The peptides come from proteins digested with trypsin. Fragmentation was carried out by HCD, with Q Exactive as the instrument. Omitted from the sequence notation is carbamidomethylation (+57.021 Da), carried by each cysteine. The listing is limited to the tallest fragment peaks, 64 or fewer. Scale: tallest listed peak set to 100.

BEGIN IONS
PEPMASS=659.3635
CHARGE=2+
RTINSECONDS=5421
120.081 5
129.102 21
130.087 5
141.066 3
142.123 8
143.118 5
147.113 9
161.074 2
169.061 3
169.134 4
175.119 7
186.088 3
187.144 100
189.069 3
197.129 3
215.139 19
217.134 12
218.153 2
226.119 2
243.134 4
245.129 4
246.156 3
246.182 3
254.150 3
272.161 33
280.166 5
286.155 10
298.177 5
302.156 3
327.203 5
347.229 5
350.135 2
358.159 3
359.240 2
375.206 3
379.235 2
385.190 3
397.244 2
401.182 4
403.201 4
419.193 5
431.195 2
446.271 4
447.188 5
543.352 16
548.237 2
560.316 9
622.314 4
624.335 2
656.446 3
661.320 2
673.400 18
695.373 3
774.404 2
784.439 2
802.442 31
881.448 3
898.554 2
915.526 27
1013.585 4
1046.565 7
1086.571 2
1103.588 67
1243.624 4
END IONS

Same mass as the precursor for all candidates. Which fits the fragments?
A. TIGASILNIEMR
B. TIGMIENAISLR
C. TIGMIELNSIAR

C, i.e. TIGMIELNSIAR. Totals of matched b and y ions: 5 for A, 9 for B and 13 for C.

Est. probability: 99%
Ions assigned: {"161.07": "int(GM-CO)", "175.12": "y(1)", "187.14": "a(2)", "189.07": "int(GM)", "197.13": "b(2)-H2O", "215.14": "b(2)", "243.13": "int(IE)", "246.16": "y(2)", "254.15": "b(3)-H2O", "272.16": "b(3)", "302.16": "int(IGM)", "359.24": "y(3)", "375.21": "a(4)", "385.19": "b(4)-H2O", "403.20": "b(4)", "431.20": "int(GMIE)", "446.27": "y(4)", "560.32": "y(5)", "673.40": "y(6)", "784.44": "y(7)-H2O", "802.44": "y(7)", "915.53": "y(8)", "1046.57": "y(9)", "1086.57": "y(10)-NH3", "1103.59": "y(10)"}